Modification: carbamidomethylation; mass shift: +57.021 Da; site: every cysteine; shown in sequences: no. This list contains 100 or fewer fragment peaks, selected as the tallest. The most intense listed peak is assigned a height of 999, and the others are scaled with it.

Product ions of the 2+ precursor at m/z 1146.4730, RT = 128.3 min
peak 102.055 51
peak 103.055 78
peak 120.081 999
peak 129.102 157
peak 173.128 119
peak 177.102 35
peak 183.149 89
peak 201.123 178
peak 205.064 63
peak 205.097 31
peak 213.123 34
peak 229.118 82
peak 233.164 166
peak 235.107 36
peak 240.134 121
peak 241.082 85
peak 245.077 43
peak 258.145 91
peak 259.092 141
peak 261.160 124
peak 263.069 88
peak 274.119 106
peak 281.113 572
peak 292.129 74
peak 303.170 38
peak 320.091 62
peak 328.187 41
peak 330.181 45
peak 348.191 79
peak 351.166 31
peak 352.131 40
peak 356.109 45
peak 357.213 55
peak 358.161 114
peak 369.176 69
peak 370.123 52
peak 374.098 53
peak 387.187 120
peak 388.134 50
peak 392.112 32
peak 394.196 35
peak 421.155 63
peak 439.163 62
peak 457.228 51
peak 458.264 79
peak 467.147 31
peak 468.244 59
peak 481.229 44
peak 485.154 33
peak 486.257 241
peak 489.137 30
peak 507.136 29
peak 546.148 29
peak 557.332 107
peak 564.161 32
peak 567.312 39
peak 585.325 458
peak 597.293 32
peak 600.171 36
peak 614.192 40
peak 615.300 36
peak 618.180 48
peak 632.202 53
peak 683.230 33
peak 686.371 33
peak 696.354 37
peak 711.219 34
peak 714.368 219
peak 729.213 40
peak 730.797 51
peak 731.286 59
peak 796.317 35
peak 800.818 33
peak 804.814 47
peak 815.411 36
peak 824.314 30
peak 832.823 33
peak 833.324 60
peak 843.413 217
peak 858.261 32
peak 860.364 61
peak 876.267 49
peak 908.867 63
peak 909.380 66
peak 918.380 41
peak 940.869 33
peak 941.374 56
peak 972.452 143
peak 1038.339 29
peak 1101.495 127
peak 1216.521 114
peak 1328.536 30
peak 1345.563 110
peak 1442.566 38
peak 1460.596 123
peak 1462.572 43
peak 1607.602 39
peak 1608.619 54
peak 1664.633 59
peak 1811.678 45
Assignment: KEEVVEEEEDEDM[+15.9949]GFSLFD (very strong)
Mods: oxidation on M13
Chemical formula: C97H142N20O42S
Theoretical neutral mass: 2290.9311 Da
Precursor mass error: +0.1 ppm
Bonds covered: 15 of 18
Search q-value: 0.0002
Neutral mass: 2290.931 Da
Residues the ladder does not order: K1-E2, M13-G14, F18-D19
Annotated peaks:
ion	m/z
immonium E	102.055
immonium F	120.081
int(SL-CO)	173.128
int(GF-CO)	177.102
int(SL)	201.123
int(M[+15.9949]G)	205.064
int(GF)	205.097
int(EV)	229.118
int(LF-CO)	233.164
int(FS)	235.107
b2-H2O	240.134
int(EE-H2O)	241.082
int(ED)	245.077
b2	258.145
int(EE)	259.092
int(LF)	261.160
int(DM[+15.9949])	263.069
int(GFS-H2O)	274.119
y2	281.113
int(GFS)	292.129
int(DM[+15.9949]G)	320.091
int(EVV)	328.187
int(FSL-H2O)	330.181
int(FSL)	348.191
int(M[+15.9949]GF)	352.131
int(EEV)	358.161
b3-H2O	369.176
int(EEE-H2O)	370.123
b3	387.187
int(EEE)	388.134
int(EDM[+15.9949])	392.112
y3	394.196
int(M[+15.9949]GFS)	439.163
int(EEVV)	457.228
b4-H2O	468.244
y4	481.229
b4	486.257
int(DEDM[+15.9949])	507.136
a5	557.332
b5-H2O	567.312
b5	585.325
a6	686.371
b6-H2O	696.354
b6	714.368
b12 2+	730.797
a7	815.411
b14-NH3 2+	824.314
b14 2+	832.823
b14 2+ isotope	833.324
b7	843.413
b16-H2O 2+	940.869
b16-NH3 2+	941.374
b8	972.452
b9	1101.495
b10	1216.521
b11-NH3	1328.536
b11	1345.563
b12-H2O	1442.566
b12	1460.596
b14	1664.633

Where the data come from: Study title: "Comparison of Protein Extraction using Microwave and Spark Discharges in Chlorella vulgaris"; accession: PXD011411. The sample under study is from Chlorella vulgaris. Experimental condition: material: whole cells; treatment: spark discharge; extract: pellet; time: directly processed. Proteins were proteolysed with trypsin. The instrument was Q Exactive, and the fragmentation method was HCD.